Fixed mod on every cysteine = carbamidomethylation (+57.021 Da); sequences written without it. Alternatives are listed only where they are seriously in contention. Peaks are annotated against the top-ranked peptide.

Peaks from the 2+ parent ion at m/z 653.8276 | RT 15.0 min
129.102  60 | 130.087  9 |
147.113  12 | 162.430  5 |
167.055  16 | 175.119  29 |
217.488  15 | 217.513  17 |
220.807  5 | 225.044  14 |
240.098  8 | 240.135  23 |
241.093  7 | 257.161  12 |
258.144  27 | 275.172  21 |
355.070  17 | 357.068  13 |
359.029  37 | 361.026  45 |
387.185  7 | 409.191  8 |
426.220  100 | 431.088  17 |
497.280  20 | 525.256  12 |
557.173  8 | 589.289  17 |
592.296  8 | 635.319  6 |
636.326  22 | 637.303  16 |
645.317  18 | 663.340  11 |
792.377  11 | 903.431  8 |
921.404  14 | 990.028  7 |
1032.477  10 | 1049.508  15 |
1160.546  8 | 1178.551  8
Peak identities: 129.102 (y1-H2O), 258.144 (b2), 240.135 (b2-H2O), 275.172 (y2), 497.280 (b4-H2O), 645.317 (precursor-NH3++), 1049.508 (y9), 921.404 (y8), 257.161 (y2-H2O), 147.113 (y1), 525.256 (y9++), 663.340 (y6), 792.377 (y7), 1032.477 (b9), 130.087 (y1-NH3), 903.431 (b8), 1178.551 (y10), 592.296 (y5), 1160.546 (b10), 387.185 (y3-NH3)
Peptide: KEKEEASTEQK
Certainty: 0.99
Modifications: none
Chemical formula: C53H91N15O23
Calculated mass: 1305.6412 Da
Error: -0.4 ppm
Share of listed intensity explained: 42%
Bond coverage: 9 of 10
From protein: Solute carrier family 2, facilitated glucose transporter member 2 (Slc2a2, P14246)
Measured neutral mass: 1305.641 Da

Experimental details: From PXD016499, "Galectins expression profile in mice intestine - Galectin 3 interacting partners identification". Organism: Mus musculus. Recorded for this sample: strain: C57BL/6; material: jejunum enterocytes. Protein cleavage by trypsin. Fragmentation method: HCD.